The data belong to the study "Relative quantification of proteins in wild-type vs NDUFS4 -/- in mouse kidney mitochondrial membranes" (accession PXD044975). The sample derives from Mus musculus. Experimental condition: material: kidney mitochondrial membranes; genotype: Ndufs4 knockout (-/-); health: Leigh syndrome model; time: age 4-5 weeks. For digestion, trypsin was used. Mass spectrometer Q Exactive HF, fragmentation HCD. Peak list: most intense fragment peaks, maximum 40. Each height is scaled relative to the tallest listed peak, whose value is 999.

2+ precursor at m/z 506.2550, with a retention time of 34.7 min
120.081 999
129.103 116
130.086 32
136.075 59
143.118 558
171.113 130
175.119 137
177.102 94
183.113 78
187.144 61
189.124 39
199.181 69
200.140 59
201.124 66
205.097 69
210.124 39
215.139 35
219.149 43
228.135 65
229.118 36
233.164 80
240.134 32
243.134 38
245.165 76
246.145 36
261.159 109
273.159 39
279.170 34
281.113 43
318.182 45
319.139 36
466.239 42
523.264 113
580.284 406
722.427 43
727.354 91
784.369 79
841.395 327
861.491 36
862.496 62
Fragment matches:
175.119,y1
466.239,y4
523.264,y5
580.284,y6
727.354,y7
784.369,y8
841.395,y9
171.113,b2
228.135,b3
210.124,b3-H2O
143.118,a2
200.140,a3
177.102,internal GF-CO
205.097,internal GF
319.139,internal GGFG
120.081,imm(F)
Peptide matches: {"GLGGFGGGSFR": "confident, 99%"}
Mods: none
Chemical formula: C45H66N14O13
Error: +2.0 ppm
Matched intensity: 71%
Source protein: Keratin, type I cytoskeletal 10 (KRT10, P13645)
Taxon: Homo sapiens
Peptide ends: one end was not made by the enzyme
Order not fixed by the main ion series: G1-L2, G8-F10